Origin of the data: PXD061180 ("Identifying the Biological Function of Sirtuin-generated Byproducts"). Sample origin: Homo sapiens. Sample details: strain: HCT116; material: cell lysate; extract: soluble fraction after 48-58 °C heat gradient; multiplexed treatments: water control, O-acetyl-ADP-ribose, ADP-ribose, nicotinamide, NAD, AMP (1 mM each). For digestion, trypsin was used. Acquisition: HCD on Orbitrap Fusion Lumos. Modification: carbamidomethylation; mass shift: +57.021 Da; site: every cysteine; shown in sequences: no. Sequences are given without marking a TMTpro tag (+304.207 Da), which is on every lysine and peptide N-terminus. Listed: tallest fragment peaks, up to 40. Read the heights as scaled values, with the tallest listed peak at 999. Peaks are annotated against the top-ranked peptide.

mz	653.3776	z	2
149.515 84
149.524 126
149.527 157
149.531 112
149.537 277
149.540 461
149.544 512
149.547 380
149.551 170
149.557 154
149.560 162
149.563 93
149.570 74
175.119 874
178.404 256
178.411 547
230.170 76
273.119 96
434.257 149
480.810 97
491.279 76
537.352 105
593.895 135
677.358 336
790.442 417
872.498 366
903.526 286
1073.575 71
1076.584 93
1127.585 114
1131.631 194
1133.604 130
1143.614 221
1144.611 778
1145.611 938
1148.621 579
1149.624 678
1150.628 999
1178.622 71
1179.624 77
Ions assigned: 175.119 y1; 273.119 y2-NH3; 434.257 b1; 491.279 b2; 677.358 b3; 790.442 b4; 872.498 y7; 903.526 b5; 1131.631 b7
Leading candidate: EGWILIDR [99%]
Mods: only the fixed ones
Formula: C54[13C]7H97N13[15N]2O16
Calculated mass: 1304.7413 Da
Mass error: -0.5 ppm
Bond coverage: 6 of 7
Order not fixed by the main ion series: I6-D7